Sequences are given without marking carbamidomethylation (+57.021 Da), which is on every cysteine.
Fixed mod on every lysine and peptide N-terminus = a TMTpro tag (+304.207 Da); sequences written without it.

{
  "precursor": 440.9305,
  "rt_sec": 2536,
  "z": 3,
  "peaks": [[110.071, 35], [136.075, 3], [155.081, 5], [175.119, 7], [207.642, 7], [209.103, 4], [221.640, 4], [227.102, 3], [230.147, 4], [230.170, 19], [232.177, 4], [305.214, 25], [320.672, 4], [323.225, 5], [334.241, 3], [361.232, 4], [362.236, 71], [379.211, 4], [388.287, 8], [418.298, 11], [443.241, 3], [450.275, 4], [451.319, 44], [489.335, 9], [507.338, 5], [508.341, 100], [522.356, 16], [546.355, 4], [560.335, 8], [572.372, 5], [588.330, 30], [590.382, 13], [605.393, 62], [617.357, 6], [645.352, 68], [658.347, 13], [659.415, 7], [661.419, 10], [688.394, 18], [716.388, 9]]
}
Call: GPEGAPGK (confidence 0.99)
PTMs: only the fixed ones; Calculated monoisotopic mass: 1319.7694 Da; Error: +0.2 ppm; Explained intensity: 68%; Bonds covered: 6 of 7; Neutral mass: 1319.770 Da; Order not shown by the fragments: P2-E3
Marked peaks: 451.319 -> y1 +K | 508.341 -> y2 +G | 605.393 -> y3 +P | 362.236 -> b1 +G | 588.330 -> b3 +PE | 645.352 -> b4 +G | 716.388 -> b5 +A | 334.241 -> a1 | 560.335 -> a3 | 617.357 -> a4 | 688.394 -> a5 | 155.081 -> int(PG) | 227.102 -> int(PE) | 305.214 -> intact tag

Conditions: Organism of origin: Mus musculus. Experimental condition: material: chondrocytes; extract: total protein (unenriched); fraction: 02. enzyme=trypsin. The peptides were measured on Orbitrap Fusion Lumos.